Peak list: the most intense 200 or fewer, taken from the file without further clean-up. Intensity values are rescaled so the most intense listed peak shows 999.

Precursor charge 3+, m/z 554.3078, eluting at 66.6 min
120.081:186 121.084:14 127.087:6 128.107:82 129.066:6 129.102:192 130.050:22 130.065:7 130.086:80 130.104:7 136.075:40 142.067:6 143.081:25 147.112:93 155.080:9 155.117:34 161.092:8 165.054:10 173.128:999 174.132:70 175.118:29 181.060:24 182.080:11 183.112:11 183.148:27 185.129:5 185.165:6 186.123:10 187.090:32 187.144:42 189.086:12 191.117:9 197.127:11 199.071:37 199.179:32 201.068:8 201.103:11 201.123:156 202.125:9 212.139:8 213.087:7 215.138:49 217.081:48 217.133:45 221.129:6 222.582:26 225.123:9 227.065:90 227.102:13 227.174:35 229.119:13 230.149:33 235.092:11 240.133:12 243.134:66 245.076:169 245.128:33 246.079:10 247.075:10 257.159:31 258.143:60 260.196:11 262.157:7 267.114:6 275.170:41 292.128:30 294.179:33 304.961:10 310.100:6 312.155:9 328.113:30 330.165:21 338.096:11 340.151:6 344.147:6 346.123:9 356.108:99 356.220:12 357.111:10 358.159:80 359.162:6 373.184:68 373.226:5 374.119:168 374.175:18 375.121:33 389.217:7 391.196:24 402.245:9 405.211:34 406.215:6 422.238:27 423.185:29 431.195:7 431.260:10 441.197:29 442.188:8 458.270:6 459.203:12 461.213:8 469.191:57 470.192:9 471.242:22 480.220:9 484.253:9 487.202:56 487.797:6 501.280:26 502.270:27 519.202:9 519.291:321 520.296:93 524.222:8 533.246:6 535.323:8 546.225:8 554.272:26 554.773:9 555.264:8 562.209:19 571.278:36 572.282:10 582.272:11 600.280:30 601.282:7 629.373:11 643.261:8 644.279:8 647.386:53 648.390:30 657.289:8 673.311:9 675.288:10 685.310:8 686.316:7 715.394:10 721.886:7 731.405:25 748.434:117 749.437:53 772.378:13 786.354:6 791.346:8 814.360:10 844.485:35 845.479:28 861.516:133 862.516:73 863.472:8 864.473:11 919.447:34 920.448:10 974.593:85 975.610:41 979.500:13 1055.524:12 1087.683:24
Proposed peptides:
1. TVEDELLLTKPFQK: secure
PTMs: none
Theoretical neutral mass: 1659.9083 Da
Share of listed intensity explained: 75%
Bonds covered: 11 of 13
Precursor neutral mass: 1659.902 Da
Residues the ladder does not order: T1-V2, D4-E5
Fragment annotation: a(2) (173.128), y(4) (519.291), y(1)-H2O (129.102), imm. F (120.081), internal ED (245.076), internal EDE (374.119), b(2) (201.123), y(7) (861.516), y(6) (748.434), internal EDE-H2O (356.108), y(1) (147.112), y(4) M+1 (520.296), internal ED-H2O (227.065), y(8) (974.593), y(1)-NH3 (130.086), internal DEL (358.159), y(7) M+1 (862.516), a(2) M+1 (174.132), internal PFQ (373.184), internal EL (243.134), y(2)-NH3 (258.143), internal EDEL (487.202), y(5) (647.386), y(6) M+1 (749.437), internal LT (215.138), internal ED-CO (217.081), internal PF-CO (217.133), internal LT-CO (187.144), y(2) (275.170), internal LL (227.174), y(7)-NH3 (844.485), y(3)-NH3 (405.211), internal TK (230.149), internal PF (245.128), internal EDE M+1 (375.121), internal LL-CO (199.179), y(2)-H2O (257.159), y(5) M+1 (648.390), y(3) (422.238), y(4)-H2O (501.280), y(6)-NH3 (731.405), y(9) (1087.683), internal DELL (471.242), b(3) (330.165), imm. F M+1 (121.084), internal VE (229.119), internal ELL (356.220), b(2)-H2O (183.112), internal LT-H2O (197.127), internal ED M+1 (246.079), internal EDE-H2O M+1 (357.111), y(7)++ (431.260), b(3)-H2O (312.155), b(2) M+1 (202.125), internal EL-H2O (225.123), internal TK-H2O (212.139), y(3)-NH3 M+1 (406.215), internal DEL M+1 (359.162), internal DEL-H2O (340.151), internal VED (344.147)

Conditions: Organism: Mus musculus. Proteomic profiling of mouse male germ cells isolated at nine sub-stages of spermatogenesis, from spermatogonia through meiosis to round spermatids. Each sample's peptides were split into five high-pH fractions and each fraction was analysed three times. Sample conditions: material: male germ cells; fraction: fraction 2. Proteins were subjected to digestion with trypsin. How were the spectra acquired? On Q Exactive HF, using HCD.